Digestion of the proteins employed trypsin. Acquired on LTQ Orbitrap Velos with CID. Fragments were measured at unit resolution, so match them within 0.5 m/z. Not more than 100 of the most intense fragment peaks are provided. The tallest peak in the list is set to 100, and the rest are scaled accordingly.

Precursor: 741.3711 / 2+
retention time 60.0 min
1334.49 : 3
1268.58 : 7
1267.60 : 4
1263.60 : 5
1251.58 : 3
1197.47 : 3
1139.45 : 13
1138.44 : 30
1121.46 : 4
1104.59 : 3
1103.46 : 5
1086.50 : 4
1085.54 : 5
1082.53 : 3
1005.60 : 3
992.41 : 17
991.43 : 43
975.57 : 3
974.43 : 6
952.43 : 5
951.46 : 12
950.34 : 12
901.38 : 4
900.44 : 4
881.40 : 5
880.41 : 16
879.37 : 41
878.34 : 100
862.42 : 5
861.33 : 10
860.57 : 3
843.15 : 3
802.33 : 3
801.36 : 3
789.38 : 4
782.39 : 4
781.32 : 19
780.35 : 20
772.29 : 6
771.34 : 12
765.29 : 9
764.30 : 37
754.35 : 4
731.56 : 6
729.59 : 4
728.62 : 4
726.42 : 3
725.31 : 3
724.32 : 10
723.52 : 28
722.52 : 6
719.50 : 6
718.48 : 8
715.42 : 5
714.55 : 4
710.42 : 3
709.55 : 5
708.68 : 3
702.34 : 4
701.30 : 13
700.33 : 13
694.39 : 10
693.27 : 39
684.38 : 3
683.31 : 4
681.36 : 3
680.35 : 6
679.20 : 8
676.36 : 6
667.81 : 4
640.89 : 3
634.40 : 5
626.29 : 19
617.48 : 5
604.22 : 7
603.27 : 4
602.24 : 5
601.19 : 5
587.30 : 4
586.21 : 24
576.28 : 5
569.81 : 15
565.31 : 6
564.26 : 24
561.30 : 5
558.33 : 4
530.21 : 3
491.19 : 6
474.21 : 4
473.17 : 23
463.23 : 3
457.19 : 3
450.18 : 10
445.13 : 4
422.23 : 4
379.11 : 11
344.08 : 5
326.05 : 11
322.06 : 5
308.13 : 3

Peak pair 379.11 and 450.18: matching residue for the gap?
The gap equals 71.07 and corresponds to alanine (A), which has a residue mass of 71.04.

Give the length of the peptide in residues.
Its length is 13 residues.

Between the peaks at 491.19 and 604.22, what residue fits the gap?
Delta = 113.03; match: leucine or isoleucine (L/I) (residue mass 113.08).

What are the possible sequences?
DVLYLNAENAGFR
Confidence in the match: firm
Alternatives: -

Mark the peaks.
322.06 = y2+ | 379.11 = y3+ | 450.18 = y4+ | 564.26 = y5+ | 693.27 = y6+ | 764.30 = y7+ | 878.34 = y8+ | 991.43 = y9+ | 1267.60 = y11+ | 491.19 = b4+ | 604.22 = b5+ | 789.38 = b7+ | 1103.46 = b10+ | 861.33 = y8-NH3+ | 974.43 = y9-NH3+ | 473.17 = b4-H2O+ | 586.21 = b5-H2O+ | 700.33 = b6-H2O+ | 701.30 = b6-NH3+ | 771.34 = b7-H2O+ | 900.44 = b8-H2O+ | 901.38 = b8-NH3+ | 1085.54 = b10-H2O+ | 463.23 = a4+ | 576.28 = a5+ | 565.31 = y5+ isotope | 587.30 = b5-H2O+ isotope | 694.39 = y6+ isotope | 702.34 = b6-NH3+ isotope | 765.29 = y7+ isotope | 862.42 = y8-NH3+ isotope | 879.37 = y8+ isotope | 975.57 = y9-NH3+ isotope | 992.41 = y9+ isotope | 1104.59 = b10+ isotope

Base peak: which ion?
What appears at m/z 878.34 is y8+, namely the last 8 residues (NAENAGFR), charge 1+.

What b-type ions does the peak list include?
b4, b5, b7 and b10.

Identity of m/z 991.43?
Ion y9+ is the peak at m/z 991.43: the last 9 residues (LNAENAGFR), charge 1+.

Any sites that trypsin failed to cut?
Count: 0.